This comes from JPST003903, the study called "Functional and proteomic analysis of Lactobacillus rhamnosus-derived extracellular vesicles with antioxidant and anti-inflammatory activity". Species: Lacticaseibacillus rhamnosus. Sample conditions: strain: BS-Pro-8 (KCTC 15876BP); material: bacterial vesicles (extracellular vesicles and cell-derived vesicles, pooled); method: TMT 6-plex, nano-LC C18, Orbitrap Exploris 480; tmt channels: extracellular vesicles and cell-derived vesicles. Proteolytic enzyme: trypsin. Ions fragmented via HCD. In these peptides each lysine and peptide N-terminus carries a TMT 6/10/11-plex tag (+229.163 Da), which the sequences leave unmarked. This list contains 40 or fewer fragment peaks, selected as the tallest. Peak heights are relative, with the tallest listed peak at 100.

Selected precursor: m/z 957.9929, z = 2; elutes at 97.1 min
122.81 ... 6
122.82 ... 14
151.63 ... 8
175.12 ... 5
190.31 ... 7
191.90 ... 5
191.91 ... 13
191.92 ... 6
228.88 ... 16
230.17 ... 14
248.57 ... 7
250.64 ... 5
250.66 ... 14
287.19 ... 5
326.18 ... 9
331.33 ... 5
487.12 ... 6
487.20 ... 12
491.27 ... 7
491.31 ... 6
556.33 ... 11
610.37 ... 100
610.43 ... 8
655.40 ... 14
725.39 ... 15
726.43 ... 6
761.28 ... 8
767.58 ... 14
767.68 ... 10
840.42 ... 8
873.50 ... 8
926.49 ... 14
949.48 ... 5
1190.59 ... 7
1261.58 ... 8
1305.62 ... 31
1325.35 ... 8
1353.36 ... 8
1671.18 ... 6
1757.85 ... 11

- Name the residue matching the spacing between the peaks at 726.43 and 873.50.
  gap=147.07; residue=phenylalanine (F); residue mass=147.07

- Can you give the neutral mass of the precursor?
  Using (m/z − 1.00728) × 2, the mass is 1913.971 Da.

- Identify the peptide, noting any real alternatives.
  GPTAVAFSN[Deamidated]DDPVAPAR
Assignment confidence: 98%

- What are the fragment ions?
  175.12 [y1], 230.17 [tag ion], 287.19 [b1], 326.18 [y3-17], 556.33 [b4], 610.37 [y6], 655.40 [b5], 725.39 [y7], 726.43 [b6], 840.42 [y8], 873.50 [b7], 949.48 [prec-17^2], 1190.59 [b10], 1305.62 [b11]

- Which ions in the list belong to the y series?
  y1, y6, y7 and y8.